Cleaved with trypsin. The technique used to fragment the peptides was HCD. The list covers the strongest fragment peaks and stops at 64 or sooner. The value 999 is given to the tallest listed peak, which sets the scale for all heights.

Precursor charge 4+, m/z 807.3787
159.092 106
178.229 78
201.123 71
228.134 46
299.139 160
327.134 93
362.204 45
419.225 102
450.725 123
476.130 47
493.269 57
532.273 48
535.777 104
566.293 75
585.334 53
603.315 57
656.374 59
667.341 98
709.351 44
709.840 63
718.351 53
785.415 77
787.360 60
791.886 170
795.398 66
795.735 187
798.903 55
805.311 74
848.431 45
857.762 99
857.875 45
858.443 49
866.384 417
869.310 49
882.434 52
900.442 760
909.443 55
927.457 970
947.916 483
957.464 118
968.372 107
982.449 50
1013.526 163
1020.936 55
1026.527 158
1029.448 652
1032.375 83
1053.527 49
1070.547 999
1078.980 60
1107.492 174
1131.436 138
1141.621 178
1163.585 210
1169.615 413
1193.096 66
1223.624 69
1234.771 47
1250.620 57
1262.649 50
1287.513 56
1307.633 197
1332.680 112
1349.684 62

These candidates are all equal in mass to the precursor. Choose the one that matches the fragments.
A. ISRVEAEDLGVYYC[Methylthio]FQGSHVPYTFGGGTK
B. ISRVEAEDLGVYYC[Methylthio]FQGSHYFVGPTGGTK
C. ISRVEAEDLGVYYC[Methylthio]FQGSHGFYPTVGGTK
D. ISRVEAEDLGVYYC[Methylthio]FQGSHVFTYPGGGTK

Option A: ISRVEAEDLGVYYC[Methylthio]FQGSHVPYTFGGGTK. Ion matches (b and y): 27 for A, 23 for B, 23 for C and 25 for D.

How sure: confident
Fragment annotation: 201.123: b2 | 299.139: YY-CO internal | 327.134: YY internal | 362.204: y4 | 419.225: y5 | 450.725: b8²⁺ | 476.130: YYC[Methylthio] internal | 535.777: b10²⁺ | 566.293: y6 | 585.334: b5 | 656.374: b6 | 667.341: y7 | 709.351: y14-H2O²⁺ | 709.840: y14-NH3²⁺ | 718.351: y14²⁺ | 785.415: b7 | 791.886: y15²⁺ | 857.875: y16-NH3²⁺ | 866.384: y16²⁺ | 882.434: b8-H2O | 900.442: b8 | 909.443: y9-H2O | 927.457: y9 | 947.916: y17²⁺ | 1013.526: b9 | 1020.936: y18-NH3²⁺ | 1026.527: y10 | 1029.448: y18²⁺ | 1053.527: b10-NH3 | 1070.547: b10 | 1078.980: y19²⁺ | 1107.492: y20²⁺ | 1141.621: a11 | 1163.585: y11 | 1169.615: b11 | 1250.620: y12 | 1307.633: y13 | 1332.680: b12